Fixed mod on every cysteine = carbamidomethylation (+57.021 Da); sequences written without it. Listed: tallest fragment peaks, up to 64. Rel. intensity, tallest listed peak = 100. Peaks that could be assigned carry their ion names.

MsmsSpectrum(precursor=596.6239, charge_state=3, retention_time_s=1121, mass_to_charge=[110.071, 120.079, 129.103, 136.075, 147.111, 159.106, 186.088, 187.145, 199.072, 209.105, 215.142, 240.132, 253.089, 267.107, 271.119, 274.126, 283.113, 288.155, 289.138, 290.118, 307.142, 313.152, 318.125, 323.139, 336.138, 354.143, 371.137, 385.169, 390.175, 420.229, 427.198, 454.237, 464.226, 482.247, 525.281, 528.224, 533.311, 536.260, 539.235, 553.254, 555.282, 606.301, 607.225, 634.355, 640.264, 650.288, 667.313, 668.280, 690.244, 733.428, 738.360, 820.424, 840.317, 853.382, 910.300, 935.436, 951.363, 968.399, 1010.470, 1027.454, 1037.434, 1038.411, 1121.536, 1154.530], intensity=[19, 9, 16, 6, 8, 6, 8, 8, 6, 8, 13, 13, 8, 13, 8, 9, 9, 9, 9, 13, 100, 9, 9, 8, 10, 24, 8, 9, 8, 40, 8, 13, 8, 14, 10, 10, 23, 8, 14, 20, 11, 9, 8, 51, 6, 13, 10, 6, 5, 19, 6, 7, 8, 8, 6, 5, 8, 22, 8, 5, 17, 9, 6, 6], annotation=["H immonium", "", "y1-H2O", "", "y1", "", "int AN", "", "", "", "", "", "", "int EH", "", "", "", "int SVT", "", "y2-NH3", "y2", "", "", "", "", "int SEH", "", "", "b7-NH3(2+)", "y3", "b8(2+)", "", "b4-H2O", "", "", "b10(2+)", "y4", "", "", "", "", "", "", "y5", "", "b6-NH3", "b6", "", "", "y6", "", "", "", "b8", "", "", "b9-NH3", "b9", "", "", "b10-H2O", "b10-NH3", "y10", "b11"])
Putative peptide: KSEHANEGDSVTLLCK
Estimated confidence: 0.99
Runners-up: none in contention
Elemental formula: C73H122N22O28S
Monoisotopic mass: 1786.8520 Da
Error: -1.2 ppm
Matched intensity: 58%

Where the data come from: Source organism: Oryctolagus cuniculus. Proteolysis: trypsin. Measurements were performed with TripleTOF 5600 as the instrument.